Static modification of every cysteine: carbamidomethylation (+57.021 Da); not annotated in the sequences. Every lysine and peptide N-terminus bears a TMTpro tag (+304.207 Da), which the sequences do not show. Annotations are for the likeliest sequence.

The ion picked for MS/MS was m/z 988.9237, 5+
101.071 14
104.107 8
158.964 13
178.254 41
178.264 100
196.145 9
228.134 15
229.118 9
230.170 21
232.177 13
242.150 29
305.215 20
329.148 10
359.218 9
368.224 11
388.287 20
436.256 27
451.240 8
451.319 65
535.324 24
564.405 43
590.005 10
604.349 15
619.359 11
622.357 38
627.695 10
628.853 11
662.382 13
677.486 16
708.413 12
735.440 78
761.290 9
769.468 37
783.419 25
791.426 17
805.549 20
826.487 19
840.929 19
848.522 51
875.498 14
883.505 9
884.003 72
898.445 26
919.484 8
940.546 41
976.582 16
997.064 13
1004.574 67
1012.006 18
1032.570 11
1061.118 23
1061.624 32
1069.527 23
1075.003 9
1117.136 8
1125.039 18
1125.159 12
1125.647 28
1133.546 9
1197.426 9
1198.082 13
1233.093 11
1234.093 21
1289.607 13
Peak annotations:
451.32: y1
564.41: y2
677.49: y3
805.55: y4
783.42: y10 2+
840.93: y11 2+
1233.09: y18 2+
436.26: b1
535.32: b2
622.36: b3
735.44: b4
848.52: b5
976.58: b6
769.47: b8 2+
826.49: b9 2+
884.00: b10 2+
940.55: b11 2+
1004.57: b12 2+
1061.12: b13 2+
604.35: b3-H2O
875.50: b10-NH3 2+
228.13: internal QV
229.12: internal DL
242.15: internal LQ
329.15: internal QAE
662.38: internal KND
791.43: internal EKND
101.07: imm Q
305.22: whole tag
1061.62: b13 2+ M+1
Shortlist:
#1 MVSLLQEKNDLQLQVQAEQDNLNDAEERCDQLIK: 99%
Modifications: only the fixed ones
Chemical formula: C191[13C]21H354N52[15N]6O71S2
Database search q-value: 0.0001
Protein: Myosin-6 (Myh6, Q02566)
Protein positions: 879-912
Observed mass: 4939.582 Da
Stretches of unproven order: E7-K8, Q14-Q16, A17-N23, A25-D30

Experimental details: Taxon: Mus musculus. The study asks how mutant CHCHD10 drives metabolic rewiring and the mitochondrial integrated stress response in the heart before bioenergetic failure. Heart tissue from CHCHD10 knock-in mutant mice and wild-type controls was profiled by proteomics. Conditions of this sample: material: heart. Cleavage enzyme: trypsin. Note that the data were acquired on Orbitrap Fusion Lumos with HCD fragmentation.